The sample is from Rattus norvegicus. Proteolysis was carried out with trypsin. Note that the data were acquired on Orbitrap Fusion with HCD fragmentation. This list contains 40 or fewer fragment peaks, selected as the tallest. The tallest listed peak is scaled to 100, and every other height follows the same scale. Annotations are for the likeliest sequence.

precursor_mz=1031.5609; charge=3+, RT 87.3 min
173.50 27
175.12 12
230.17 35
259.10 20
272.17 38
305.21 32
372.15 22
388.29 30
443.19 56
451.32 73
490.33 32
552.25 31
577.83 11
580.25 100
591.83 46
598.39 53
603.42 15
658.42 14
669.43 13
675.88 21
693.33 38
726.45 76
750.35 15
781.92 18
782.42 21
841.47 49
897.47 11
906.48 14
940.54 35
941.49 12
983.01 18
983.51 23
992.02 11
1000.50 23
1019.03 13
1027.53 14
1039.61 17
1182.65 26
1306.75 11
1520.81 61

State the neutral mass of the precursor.
First m/z − 1.00728, then × 3: 3091.661 Da.

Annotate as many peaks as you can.
  580.25 b_6
  726.45 y_4
  451.32 y_1
  443.19 b_5
  598.39 y_2
  841.47 y_5
  591.83 b_9^2
  693.33 b_7
  940.54 y_6
  490.33 int GK(+304.21)
  305.21 whole tag
  552.25 a_6
  1182.65 b_9
  983.51 b_17-18^2 iso1
  372.15 b_4
  675.88 b_11^2
  782.42 b_13^2 iso1
  259.10 int SGN
  781.92 b_13^2
  983.01 b_17-18^2
  1039.61 y_7
  750.35 b_8
  603.42 int IGK(+304.21)
  658.42 int GK(+304.21)PA
  1027.53 b_18^2
  1019.03 b_18-17^2
  669.43 y_3
  941.49 b_16^2
  897.47 b_15-17^2
  992.02 b_17^2

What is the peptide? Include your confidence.
(+42.01)-ASGNAHIGK(+304.21)PAPDFTATAVVDGAFK(+304.21)
Probability: 0.99

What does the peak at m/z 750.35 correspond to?
m/z 750.35 represents b_8, namely the first 8 residues (ASGNAHIG), charge 1+.

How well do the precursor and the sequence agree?
Referenced to the computed m/z of 1031.5602, the error is +0.7 ppm.

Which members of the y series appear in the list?
y1, y2, y3, y4, y5, y6 and y7.